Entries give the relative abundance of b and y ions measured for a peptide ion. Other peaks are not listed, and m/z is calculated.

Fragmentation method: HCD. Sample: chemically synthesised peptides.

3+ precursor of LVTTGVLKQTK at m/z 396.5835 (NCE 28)
147.11	80	y1
213.16	150	b2
248.16	60	y2
309.20	30	y5^2+
358.74	30	y6^2+
376.22	80	y3
387.25	250	y7^2+
437.77	410	y8^2+
472.28	20	b5
488.30	999	y9^2+
504.31	180	y4
537.83	260	y10^2+
617.40	320	y5
716.47	70	y6
773.49	480	y7
874.54	150	y8
975.58	30	y9

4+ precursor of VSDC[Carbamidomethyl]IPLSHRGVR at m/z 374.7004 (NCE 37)
175.12	330	y1
187.11	140	b2
274.19	20	y2
302.13	100	b3
307.85	20	y8^3+
312.69	70	y5^2+
331.21	140	y3
356.20	220	y6^2+
412.75	260	y7^2+
461.27	999	y8^2+
462.17	50	b4
517.81	60	y9^2+
597.83	40	y10^2+
711.40	50	y6
824.48	20	y7
921.54	20	y8

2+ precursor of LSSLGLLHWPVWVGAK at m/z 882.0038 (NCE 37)
147.11	470	y1
201.12	170	b2
218.15	220	y2
275.17	639	y3
288.16	80	b3
374.24	370	y4
458.26	160	b5
504.29	50	b9^2+
540.29	70	y9^2+
560.32	350	y5
571.34	120	b6
659.39	90	y6
684.43	50	b7
756.44	999	y7
821.49	300	b8
942.52	420	y8
1007.57	280	b9
1079.58	190	y9
1104.62	70	b10
1192.66	70	y10
1203.69	170	b11
1362.77	70	y12

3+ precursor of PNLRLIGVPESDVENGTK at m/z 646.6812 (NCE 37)
147.11	240	y1
212.10	90	b2
241.15	40	b4^2+
248.16	40	y2
297.69	30	b5^2+
305.18	100	y3
354.23	40	b6^2+
382.74	90	b7^2+
419.22	230	y4
481.29	150	b4
538.25	200	y10^2+
548.27	210	y5
594.37	110	b5
646.35	240	b12^2+
647.34	200	y6
760.41	20	b14^2+
762.36	100	y7
764.48	999	b7
849.39	529	y8
863.55	559	b8
978.44	280	y9
1075.49	280	y10

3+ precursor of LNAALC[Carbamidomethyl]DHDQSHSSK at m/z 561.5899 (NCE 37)
147.11	420	y1
228.13	959	b2
234.14	430	y2
299.17	210	b3
321.18	809	y3
458.24	340	y4
463.21	410	y8^2+
545.27	210	y5
600.74	999	y10^2+
657.28	799	y11^2+
692.80	480	y12^2+
728.32	649	y13^2+
785.34	250	y14^2+
788.35	400	y7
925.41	380	y8
1040.44	340	y9
1200.47	350	y10

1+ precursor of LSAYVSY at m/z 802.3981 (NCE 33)
182.08	194	y1
201.12	333	b2
269.11	666	y2
272.16	999	b3
368.18	139	y3
435.22	777	b4
534.29	139	b5
621.32	55	b6

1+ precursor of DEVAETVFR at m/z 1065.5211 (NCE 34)
175.12	729	y1
245.08	370	b2
322.19	200	y2
344.15	579	b3
415.18	380	b4
421.26	120	y3
522.30	709	y4
544.22	220	b5
645.27	200	b6
651.35	60	y5
722.38	70	y6
744.34	30	b7
821.45	519	y7
950.49	999	y8